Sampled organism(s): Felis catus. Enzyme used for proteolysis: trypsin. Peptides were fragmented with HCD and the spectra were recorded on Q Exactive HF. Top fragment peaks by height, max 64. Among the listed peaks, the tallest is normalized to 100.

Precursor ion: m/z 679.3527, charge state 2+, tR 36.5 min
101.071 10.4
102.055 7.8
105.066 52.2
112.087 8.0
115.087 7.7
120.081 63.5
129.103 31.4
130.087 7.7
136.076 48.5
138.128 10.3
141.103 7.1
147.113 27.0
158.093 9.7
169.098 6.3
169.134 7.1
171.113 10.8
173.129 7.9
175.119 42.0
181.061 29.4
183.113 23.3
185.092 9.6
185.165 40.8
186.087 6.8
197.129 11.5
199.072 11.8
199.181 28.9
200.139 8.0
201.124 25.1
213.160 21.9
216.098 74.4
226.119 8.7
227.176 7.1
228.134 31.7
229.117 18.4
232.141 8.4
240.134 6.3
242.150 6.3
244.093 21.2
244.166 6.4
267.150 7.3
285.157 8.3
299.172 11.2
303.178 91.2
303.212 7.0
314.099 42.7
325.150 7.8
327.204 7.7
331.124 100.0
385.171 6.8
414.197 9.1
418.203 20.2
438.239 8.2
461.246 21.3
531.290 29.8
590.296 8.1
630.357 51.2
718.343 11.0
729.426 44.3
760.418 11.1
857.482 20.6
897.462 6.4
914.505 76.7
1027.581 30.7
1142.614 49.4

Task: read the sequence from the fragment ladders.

The uncharged mass of the precursor at m/z 679.3527 (2+) is 1356.691 Da.

In the y series, reading runs from the C-terminus and begins at water plus a proton (19.018):
y1 175.119: +156.101 = R
y2 232.141: +57.022 = G
y3 303.178: +71.037 = A
y4 418.203: +115.025 = D
y5 531.290: +113.087 = L/I
y6 630.357: +99.067 = V
y7 729.426: +99.069 = V
y8 857.482: +128.056 = Q
y9 914.505: +57.023 = G
y10 1027.581: +113.076 = L/I
y11 1142.614: +115.033 = D
MH+ minus the last y ion: 215.08 = a gap (could be N + T, or Q + S, in either order)

b ladder as read from the N-terminus, with a proton (1.007) as the base:
b2 216.098: +215.091 = a gap (could be N + T, or Q + S, in either order)
b3 331.124: +115.026 = D

Putting the steps together: {215.091}DLGQVVLDAGR. This is not a full sequence. Any L could be I.

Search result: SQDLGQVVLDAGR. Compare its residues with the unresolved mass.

SQ accounts for the 215.091 gap (calc. 215.091).
Total: 1356.700 Da calculated, 1356.691 Da from the precursor.

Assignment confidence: 0.99
Ions assigned: b3 331.124 | y3 303.178 | y9 914.505 | b2 216.098 | y6 630.357 | y11 1142.614 | y7 729.426 | b3-NH3 314.099 | y1 175.119 | int(VL-CO) 185.165 | int(QV) 228.134 | y10 1027.581 | y5 531.290 | int(DL-CO) 201.124 | int(VL) 213.160 | int(QD) 244.093 | y8 857.482 | y4 418.203 | int(DL) 229.117 | b2-NH3 199.072 | int(LGQ) 299.172 | int(LG) 171.113 | imm Q 101.071 | y1-NH3 158.093 | int(QDLG) 414.197 | y2 232.141 | int(GQV) 285.157 | int(QV-CO) 200.139 | imm R-NH3 112.087 | int(QVV) 327.204 | int(GQ) 186.087